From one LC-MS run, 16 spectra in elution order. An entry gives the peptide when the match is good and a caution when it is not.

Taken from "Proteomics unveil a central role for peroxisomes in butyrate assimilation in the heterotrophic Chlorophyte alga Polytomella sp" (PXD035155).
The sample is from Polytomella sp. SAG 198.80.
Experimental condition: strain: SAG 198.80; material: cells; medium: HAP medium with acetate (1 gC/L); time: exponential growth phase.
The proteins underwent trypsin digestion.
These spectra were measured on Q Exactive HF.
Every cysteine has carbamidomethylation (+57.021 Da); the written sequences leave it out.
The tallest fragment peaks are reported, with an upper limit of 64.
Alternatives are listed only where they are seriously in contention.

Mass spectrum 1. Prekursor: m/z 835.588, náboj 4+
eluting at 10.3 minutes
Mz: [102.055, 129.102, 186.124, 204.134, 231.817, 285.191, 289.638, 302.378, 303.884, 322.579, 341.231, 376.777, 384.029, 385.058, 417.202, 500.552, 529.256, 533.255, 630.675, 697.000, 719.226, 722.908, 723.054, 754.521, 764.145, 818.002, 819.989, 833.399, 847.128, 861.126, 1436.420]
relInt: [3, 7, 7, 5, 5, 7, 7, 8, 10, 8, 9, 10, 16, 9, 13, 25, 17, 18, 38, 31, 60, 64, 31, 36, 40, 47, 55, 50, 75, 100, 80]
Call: none found

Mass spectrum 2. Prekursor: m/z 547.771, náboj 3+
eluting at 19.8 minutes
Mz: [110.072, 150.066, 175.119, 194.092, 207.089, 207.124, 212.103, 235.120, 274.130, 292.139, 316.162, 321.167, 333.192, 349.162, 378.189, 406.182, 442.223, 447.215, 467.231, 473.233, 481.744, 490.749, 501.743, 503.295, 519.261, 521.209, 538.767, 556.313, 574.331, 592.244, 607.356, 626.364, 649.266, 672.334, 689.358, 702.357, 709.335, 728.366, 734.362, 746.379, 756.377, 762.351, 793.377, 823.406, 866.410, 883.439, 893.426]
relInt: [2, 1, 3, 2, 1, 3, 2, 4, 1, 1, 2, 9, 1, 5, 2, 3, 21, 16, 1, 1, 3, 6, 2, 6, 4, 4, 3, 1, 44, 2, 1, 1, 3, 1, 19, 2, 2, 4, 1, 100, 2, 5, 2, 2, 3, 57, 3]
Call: no reliable match

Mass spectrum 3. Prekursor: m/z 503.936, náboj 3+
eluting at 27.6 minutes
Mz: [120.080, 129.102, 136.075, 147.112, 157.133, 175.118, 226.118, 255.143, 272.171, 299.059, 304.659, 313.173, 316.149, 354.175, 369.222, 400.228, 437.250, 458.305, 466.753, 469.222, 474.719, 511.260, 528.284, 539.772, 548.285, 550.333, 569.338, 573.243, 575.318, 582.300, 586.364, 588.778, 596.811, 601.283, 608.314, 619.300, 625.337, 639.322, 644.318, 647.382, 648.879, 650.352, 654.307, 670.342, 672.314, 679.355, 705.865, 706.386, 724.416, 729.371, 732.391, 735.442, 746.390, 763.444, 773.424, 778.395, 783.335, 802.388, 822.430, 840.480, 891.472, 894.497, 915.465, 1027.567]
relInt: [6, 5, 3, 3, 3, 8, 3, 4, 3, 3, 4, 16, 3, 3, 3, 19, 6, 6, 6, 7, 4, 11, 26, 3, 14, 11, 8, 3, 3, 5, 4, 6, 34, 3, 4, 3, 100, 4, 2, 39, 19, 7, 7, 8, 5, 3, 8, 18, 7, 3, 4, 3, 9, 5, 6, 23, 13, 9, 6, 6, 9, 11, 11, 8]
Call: VAFPYLYNNRPR [secure]
Labelled peaks: {"imm(F)": 120.080, "imm(Y)": 136.075, "y1": 175.118, "y2-NH3": 255.143, "y2": 272.171, "y7^2+": 466.753, "y8-NH3^2+": 539.772, "y8^2+": 548.285, "y9^2+": 596.811, "y5-NH3": 639.322, "y10^2+": 670.342, "y11^2+": 705.865, "y6-NH3": 802.388, "y7-NH3": 915.465}

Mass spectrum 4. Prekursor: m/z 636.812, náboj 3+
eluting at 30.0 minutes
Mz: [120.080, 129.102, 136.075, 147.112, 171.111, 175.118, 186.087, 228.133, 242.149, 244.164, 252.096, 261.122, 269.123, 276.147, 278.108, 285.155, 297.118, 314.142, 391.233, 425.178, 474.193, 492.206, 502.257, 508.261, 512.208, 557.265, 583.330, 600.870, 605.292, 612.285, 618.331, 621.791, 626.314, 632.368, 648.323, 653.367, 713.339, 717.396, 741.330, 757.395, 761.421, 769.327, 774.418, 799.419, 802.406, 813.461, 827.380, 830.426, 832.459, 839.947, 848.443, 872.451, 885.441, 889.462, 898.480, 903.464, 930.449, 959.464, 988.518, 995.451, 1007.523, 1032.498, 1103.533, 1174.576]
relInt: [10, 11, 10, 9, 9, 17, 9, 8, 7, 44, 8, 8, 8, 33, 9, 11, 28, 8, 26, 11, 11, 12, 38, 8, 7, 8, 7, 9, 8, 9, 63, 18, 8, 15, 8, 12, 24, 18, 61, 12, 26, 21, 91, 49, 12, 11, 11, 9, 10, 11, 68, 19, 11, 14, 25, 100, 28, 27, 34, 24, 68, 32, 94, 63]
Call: unknown

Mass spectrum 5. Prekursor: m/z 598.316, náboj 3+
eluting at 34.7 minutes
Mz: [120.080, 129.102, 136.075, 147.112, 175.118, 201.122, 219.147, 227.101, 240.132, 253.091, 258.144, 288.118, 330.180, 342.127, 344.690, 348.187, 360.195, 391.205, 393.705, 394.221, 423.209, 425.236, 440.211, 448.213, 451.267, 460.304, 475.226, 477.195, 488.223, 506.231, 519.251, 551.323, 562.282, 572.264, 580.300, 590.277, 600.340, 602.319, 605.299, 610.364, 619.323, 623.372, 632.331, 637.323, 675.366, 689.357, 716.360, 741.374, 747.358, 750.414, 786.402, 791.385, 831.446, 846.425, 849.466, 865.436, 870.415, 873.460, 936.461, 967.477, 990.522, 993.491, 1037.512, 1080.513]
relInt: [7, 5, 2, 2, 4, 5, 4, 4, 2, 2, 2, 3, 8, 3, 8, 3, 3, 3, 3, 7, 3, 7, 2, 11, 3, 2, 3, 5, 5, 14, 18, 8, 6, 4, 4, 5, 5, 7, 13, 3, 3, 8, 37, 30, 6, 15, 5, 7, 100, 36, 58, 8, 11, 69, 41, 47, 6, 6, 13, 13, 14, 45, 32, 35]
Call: none found

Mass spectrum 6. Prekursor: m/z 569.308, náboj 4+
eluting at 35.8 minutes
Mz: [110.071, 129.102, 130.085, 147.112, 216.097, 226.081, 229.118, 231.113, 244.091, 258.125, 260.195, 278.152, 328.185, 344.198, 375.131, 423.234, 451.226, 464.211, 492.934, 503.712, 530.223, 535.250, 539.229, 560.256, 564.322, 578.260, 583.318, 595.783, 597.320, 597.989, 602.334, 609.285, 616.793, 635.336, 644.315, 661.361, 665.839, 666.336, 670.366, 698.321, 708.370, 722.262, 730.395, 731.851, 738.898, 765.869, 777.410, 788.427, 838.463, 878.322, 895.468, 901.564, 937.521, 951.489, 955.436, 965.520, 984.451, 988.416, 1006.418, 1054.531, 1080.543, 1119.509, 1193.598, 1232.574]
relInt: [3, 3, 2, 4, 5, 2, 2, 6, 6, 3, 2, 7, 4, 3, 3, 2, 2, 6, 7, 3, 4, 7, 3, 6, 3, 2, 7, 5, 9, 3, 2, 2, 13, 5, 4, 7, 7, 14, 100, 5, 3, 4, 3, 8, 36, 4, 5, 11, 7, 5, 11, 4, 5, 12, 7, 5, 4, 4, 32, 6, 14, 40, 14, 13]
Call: unidentified

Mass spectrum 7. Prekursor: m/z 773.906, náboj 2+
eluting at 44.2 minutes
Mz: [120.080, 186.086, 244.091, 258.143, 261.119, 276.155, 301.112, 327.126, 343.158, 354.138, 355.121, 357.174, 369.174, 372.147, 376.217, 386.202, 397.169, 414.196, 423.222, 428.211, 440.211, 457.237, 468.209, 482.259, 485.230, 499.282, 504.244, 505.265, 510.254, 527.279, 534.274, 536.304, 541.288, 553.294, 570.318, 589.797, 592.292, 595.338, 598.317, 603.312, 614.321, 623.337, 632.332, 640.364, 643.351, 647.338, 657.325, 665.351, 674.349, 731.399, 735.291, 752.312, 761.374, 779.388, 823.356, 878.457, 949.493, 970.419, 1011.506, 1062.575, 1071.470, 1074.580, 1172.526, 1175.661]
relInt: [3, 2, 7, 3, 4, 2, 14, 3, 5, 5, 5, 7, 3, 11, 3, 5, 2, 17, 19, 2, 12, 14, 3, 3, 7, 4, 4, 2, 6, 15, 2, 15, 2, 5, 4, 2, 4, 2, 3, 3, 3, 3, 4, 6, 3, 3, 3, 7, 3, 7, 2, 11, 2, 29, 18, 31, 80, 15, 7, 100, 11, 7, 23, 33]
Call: unidentified

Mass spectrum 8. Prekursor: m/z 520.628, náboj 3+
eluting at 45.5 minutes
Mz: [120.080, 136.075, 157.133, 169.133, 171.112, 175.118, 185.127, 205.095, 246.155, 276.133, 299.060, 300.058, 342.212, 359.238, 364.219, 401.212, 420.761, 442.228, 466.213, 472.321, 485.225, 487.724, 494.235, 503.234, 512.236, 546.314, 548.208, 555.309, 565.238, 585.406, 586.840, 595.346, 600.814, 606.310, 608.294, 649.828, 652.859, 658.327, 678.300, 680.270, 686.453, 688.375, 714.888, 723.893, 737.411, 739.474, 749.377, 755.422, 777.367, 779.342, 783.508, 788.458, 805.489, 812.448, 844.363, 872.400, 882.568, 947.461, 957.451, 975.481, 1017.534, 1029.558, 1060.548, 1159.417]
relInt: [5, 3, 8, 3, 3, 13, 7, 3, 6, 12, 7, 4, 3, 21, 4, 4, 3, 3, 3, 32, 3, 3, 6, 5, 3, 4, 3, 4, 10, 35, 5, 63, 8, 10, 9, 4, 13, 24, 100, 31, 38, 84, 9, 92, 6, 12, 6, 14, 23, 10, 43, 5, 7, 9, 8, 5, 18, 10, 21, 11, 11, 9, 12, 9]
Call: SATSTSELPLTLALR [favoured]
Labelled peaks: {"y1": 175.118, "y3-NH3": 342.212, "y3": 359.238, "y4": 472.321, "y6": 686.453, "b8": 777.367, "y7": 783.508}

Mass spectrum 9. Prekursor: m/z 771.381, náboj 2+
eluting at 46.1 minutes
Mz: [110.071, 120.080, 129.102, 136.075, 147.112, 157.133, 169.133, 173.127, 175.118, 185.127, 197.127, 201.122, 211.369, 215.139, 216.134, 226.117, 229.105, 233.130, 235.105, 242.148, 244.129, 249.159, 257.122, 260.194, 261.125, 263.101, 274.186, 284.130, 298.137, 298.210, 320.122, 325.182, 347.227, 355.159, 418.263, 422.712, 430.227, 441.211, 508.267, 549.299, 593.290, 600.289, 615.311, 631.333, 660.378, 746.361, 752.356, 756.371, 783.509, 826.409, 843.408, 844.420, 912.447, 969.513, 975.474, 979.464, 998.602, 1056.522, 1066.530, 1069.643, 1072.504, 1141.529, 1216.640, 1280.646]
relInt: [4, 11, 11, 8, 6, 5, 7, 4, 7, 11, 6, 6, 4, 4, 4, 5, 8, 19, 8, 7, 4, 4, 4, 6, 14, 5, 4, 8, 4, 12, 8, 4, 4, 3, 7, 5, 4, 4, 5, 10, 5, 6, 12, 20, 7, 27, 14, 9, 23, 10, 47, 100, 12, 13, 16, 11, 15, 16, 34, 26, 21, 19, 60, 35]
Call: unidentified

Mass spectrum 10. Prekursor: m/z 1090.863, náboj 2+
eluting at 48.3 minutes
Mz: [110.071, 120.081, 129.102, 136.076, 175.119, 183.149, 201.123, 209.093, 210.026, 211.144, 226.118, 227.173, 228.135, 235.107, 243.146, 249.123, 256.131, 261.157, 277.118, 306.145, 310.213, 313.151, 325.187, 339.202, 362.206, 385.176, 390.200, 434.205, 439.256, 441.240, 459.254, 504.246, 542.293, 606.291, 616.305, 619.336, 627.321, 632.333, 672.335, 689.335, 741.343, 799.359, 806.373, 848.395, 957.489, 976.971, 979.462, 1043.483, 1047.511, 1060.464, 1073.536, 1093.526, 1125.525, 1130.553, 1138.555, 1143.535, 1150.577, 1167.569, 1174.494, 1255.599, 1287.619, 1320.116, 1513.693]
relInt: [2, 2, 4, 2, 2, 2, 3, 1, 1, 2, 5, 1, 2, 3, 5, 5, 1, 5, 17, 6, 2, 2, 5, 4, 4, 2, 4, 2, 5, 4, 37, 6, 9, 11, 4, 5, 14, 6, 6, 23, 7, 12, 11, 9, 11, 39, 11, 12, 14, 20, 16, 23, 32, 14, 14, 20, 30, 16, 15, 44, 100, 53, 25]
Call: unidentified

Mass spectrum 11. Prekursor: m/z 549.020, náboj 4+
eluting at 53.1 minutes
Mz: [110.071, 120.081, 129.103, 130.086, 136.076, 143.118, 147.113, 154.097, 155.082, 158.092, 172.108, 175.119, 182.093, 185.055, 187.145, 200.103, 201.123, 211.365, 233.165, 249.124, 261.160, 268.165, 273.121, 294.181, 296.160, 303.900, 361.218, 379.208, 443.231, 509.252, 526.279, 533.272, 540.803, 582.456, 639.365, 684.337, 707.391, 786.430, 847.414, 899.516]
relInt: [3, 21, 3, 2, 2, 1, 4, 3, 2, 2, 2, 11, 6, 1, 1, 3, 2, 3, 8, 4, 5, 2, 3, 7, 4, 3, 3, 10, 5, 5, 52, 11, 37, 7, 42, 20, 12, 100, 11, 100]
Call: no confident match

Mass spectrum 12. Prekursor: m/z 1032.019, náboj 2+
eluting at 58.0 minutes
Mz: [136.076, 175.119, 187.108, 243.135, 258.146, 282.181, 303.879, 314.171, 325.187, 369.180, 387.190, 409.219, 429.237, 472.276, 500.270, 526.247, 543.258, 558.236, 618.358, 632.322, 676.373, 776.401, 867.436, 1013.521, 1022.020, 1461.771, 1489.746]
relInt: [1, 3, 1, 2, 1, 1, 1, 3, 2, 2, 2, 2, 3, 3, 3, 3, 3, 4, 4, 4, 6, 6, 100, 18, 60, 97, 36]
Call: unidentified

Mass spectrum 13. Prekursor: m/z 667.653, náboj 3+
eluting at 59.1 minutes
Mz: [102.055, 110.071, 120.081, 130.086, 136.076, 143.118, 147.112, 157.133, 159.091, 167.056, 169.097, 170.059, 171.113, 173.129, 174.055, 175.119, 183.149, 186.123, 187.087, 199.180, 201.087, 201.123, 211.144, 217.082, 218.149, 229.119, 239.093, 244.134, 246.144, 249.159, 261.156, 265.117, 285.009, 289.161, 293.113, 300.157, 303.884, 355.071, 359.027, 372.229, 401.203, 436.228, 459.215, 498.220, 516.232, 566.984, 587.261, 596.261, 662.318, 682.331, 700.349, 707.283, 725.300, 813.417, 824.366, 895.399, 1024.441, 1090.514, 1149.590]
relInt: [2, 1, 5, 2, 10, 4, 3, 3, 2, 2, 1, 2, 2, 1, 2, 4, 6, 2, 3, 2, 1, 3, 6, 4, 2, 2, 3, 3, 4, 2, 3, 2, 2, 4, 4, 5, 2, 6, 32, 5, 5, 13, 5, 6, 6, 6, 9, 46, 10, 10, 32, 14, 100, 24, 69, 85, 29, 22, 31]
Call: no peptide assigned

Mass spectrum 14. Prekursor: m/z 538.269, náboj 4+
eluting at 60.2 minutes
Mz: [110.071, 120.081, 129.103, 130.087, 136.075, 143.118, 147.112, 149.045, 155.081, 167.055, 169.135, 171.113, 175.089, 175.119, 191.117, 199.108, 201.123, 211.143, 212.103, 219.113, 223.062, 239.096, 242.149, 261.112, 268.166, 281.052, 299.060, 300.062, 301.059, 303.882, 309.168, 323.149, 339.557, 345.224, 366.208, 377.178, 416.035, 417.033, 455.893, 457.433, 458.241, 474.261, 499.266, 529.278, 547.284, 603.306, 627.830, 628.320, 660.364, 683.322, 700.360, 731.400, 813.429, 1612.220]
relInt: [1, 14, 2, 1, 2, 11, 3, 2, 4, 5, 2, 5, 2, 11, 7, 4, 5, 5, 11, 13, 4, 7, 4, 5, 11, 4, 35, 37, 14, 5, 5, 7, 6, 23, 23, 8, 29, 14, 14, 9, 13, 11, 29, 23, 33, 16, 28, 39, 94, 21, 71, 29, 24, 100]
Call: unknown

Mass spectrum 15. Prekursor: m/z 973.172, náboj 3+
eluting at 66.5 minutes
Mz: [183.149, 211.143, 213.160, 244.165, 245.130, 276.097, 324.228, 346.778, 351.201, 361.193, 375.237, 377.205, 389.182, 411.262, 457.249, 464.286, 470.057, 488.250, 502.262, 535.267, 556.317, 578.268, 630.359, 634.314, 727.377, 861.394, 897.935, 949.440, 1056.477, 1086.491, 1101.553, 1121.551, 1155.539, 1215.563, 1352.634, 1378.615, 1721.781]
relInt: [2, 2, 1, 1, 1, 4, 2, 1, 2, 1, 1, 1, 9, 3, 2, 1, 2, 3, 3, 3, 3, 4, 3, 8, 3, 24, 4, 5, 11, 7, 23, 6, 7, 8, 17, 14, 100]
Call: no peptide assigned

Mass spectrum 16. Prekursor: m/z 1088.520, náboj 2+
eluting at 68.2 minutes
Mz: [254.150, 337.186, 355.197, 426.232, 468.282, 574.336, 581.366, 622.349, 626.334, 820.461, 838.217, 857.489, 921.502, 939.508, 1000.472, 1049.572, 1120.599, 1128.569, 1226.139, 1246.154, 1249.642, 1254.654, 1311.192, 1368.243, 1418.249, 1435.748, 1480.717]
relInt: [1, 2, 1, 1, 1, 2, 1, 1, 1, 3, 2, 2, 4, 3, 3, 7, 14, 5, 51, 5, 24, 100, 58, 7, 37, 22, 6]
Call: unassigned